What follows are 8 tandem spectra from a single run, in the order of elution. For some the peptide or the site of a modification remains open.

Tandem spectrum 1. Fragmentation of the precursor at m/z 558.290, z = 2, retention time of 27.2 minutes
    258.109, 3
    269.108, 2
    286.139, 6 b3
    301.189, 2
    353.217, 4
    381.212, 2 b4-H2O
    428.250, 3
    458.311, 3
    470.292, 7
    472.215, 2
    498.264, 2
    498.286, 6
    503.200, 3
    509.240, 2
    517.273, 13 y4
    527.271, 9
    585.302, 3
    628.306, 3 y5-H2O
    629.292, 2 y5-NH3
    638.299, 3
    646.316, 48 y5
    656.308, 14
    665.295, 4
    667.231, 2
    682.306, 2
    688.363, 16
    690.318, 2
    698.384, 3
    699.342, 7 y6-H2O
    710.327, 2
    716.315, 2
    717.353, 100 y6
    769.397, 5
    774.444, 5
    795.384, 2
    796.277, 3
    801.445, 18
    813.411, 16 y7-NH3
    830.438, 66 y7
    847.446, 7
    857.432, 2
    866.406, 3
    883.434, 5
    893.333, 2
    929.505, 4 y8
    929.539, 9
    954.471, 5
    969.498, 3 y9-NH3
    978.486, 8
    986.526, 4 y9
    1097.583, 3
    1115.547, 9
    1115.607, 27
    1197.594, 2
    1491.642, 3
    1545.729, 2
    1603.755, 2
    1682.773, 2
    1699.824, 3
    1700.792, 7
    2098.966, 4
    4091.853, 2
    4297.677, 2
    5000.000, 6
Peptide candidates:
- EGVLAEENVR (0.99)
Cleavages seen: 6 of 9

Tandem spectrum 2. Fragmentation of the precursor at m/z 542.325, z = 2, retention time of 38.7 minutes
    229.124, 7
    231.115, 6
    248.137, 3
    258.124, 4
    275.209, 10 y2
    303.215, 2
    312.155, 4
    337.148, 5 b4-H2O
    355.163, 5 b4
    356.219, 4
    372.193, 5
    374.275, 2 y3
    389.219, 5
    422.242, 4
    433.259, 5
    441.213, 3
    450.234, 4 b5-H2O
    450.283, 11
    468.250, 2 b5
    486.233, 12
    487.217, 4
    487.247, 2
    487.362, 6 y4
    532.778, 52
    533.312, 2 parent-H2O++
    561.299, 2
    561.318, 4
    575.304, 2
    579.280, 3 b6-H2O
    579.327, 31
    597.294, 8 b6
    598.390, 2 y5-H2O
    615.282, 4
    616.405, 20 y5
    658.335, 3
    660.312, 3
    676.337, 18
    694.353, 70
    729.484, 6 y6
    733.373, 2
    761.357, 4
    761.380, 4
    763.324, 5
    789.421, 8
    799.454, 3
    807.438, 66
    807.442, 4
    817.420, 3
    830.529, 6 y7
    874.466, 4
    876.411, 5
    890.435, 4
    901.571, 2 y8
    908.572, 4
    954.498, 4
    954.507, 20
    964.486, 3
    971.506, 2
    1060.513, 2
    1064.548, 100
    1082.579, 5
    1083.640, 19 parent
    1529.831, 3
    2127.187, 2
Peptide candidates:
- (pyro)-QAATLEIVKK (0.90)
Cleavages seen: 7 of 9

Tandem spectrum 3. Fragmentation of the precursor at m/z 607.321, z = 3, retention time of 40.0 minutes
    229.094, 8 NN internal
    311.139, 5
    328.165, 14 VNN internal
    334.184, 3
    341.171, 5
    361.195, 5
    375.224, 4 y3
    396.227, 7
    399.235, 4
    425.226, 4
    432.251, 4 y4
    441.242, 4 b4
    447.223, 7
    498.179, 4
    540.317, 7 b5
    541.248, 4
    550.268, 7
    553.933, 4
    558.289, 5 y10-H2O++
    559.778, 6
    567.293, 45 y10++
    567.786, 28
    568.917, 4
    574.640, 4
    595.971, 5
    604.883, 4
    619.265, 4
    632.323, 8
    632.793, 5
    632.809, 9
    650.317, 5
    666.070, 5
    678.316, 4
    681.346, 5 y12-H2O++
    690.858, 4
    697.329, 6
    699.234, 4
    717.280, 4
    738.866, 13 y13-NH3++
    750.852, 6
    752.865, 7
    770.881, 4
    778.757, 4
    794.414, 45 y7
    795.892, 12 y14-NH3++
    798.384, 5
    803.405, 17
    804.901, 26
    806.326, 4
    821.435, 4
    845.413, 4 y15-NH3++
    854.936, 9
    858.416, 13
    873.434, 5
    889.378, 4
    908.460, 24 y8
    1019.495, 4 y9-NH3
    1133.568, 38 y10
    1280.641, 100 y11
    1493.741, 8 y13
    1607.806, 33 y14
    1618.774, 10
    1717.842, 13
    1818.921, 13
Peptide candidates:
- LVNNVFPQNPQHGLDK (0.99)
Cleavages seen: 9 of 15

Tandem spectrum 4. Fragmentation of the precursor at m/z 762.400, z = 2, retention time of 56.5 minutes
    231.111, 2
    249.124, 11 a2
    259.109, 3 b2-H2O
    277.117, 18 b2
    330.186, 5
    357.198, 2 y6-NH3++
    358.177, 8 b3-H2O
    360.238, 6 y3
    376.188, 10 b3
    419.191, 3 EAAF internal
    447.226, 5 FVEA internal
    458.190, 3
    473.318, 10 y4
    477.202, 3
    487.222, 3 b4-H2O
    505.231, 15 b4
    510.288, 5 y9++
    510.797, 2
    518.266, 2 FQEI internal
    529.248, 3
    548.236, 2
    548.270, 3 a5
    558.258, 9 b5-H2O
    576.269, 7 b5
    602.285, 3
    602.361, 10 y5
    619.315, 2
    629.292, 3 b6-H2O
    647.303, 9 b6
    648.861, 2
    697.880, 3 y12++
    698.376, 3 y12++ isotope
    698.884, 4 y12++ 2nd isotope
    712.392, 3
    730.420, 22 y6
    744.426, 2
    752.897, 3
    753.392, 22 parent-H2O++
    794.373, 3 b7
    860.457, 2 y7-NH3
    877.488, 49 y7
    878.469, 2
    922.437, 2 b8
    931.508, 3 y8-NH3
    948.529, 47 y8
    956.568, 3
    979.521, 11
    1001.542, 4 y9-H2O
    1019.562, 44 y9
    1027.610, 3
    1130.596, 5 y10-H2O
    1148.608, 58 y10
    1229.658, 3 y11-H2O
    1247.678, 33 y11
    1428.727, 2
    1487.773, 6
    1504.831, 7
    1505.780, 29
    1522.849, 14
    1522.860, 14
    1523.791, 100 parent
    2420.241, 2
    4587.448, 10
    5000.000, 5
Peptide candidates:
- EFVEAAFQEIGKR (0.99)
Cleavages seen: 10 of 12

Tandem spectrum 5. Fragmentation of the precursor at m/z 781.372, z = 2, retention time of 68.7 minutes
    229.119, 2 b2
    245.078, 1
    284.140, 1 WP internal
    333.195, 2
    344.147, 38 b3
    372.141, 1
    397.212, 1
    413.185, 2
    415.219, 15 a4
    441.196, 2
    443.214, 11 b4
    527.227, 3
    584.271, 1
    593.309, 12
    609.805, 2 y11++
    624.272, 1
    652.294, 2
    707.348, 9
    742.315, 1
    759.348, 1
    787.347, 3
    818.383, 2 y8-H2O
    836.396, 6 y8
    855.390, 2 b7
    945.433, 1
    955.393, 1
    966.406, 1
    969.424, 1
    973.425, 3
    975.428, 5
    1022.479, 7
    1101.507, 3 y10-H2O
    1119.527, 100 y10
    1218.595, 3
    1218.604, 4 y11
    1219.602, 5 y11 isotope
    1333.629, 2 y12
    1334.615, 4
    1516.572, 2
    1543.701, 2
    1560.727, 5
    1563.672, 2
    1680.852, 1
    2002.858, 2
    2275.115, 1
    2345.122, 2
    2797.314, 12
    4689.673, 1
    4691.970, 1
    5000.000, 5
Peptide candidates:
- EVDVWPEGSTSSIR (0.60)
- EVDVPWEGSTSSIR (0.30)
The peaks leave doubt about the order of one residue pair.

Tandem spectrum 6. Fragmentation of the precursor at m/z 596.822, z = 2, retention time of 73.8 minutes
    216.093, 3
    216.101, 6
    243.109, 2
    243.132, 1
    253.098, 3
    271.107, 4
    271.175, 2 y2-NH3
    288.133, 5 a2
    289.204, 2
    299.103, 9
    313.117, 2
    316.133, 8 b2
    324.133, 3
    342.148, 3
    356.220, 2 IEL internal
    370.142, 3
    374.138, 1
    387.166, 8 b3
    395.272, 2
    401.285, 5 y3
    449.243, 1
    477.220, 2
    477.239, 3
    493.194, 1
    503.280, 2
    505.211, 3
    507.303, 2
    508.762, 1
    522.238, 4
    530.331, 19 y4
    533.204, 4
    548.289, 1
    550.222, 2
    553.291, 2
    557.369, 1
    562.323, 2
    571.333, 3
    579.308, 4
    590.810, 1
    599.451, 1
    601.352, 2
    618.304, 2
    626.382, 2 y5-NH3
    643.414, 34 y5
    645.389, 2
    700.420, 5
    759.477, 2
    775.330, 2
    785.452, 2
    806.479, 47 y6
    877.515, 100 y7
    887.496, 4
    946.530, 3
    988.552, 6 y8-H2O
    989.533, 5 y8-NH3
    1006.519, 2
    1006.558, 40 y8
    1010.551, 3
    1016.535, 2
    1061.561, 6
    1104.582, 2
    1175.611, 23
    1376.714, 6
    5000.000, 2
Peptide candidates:
- WEAYIELLR (0.99)
Cleavages seen: 6 of 8

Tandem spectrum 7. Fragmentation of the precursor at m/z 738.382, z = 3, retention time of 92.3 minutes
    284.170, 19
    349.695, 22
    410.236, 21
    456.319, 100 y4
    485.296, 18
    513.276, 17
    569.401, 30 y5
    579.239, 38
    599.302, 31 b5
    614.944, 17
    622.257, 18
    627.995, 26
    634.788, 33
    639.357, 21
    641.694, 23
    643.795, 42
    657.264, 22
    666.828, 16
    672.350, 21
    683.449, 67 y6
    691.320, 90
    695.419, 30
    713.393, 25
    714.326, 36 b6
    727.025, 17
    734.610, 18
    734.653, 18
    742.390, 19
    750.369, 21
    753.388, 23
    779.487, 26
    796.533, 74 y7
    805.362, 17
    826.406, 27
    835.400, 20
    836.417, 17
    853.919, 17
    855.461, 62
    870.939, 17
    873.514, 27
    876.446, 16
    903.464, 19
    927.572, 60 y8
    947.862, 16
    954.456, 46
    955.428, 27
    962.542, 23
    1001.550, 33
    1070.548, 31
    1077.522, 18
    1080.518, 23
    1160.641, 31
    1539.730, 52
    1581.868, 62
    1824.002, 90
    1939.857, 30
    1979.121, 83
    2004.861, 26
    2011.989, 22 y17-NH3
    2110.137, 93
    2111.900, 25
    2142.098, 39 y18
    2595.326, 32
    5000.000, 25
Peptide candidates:
- AINWNDIDNETMLNLPVLK (0.90)
Cleavages seen: 8 of 18

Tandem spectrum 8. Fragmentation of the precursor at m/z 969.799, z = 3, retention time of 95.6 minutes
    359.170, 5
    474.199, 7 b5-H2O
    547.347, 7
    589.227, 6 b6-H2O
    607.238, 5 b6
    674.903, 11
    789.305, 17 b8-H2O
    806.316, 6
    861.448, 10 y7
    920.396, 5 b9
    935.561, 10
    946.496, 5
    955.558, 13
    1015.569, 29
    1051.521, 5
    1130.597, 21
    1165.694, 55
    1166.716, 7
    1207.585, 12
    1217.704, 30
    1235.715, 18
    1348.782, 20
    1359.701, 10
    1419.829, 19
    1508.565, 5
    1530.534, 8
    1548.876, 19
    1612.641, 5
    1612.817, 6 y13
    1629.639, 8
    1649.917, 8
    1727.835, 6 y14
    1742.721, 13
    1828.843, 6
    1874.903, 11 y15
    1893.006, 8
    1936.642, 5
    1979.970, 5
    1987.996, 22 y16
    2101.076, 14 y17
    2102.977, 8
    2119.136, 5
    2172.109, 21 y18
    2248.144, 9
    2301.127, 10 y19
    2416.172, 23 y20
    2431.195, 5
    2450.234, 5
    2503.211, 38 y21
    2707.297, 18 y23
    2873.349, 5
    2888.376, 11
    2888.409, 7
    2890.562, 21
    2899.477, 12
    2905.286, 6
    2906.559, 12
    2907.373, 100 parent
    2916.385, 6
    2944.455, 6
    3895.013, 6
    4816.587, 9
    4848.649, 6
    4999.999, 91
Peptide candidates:
- EAGFSDEAILFDMYLSKEPAEIFER (0.90)
Cleavages seen: 11 of 24
Looks chimeric with: RPLIDQVIQTALAETQDPEEISITVK/3 at m/z 969.86, with y5 547.347, y9 1015.569, y10 1130.597, b11 1235.715, y12 1359.701, b13 1419.829, b14 1548.876, b15 1649.917, b17 1893.006, b20 2248.144

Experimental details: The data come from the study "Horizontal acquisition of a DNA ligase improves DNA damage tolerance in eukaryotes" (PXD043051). Organism: Adineta vaga. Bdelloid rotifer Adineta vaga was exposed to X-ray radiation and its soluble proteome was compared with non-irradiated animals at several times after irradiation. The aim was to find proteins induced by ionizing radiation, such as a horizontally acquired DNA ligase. Experimental condition: material: whole animal soluble protein extract. Peptides were generated by digestion with trypsin. The mass spectrometer used for acquisition was timsTOF Pro.